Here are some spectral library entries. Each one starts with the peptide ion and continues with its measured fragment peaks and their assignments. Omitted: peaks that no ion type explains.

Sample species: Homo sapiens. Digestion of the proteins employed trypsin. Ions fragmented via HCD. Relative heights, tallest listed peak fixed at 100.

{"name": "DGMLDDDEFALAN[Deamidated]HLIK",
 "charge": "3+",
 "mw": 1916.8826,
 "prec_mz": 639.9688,
 "peaks": [[1271.65, 2.8, "y11"], [1027.59, 20.4, "y9"], [880.52, 39.5, "y8"], [809.48, 28.3, "y7"], [696.40, 36.6, "y6"], [625.36, 12.5, "y5"], [510.34, 13.5, "y4"], [507.17, 2.5, "int. DDEF"], [475.13, 11.4, "int. DDDE"], [459.17, 5.5, "int. LDDD"], [437.21, 8.8, "int. LAN[Deamidated]H"], [392.14, 4.3, "int. DEF"], [373.28, 2.6, "y3"], [364.23, 2.1, "int. HLI"], [360.10, 9.1, "int. DDE"], [346.09, 15.2, "int. DDD"], [344.14, 4.3, "int. LDD"], [324.13, 2.5, "int. AN[Deamidated]H"], [304.09, 26.6, "b3"], [276.10, 2.8, "a3"], [260.19, 8.6, "y2"], [251.15, 2.6, "int. HL"], [245.08, 9.1, "int. DE"], [231.06, 12.1, "int. DD"], [229.12, 7.9, "int. LD"], [203.06, 3.0, "int. DD-28"], [201.12, 3.7, "int. LD-28"], [189.07, 2.4, "int. GM"], [173.05, 10.9, "b2"], [147.11, 19.9, "y1"], [145.06, 7.9, "a2"], [130.09, 7.2, "y1-17"], [129.10, 4.4, "y1-18"], [120.08, 24.9, "immonium F"], [110.07, 2.3, "immonium H"], [104.05, 100.0, "immonium M"]]}
Confidence in the match: very strong, 99%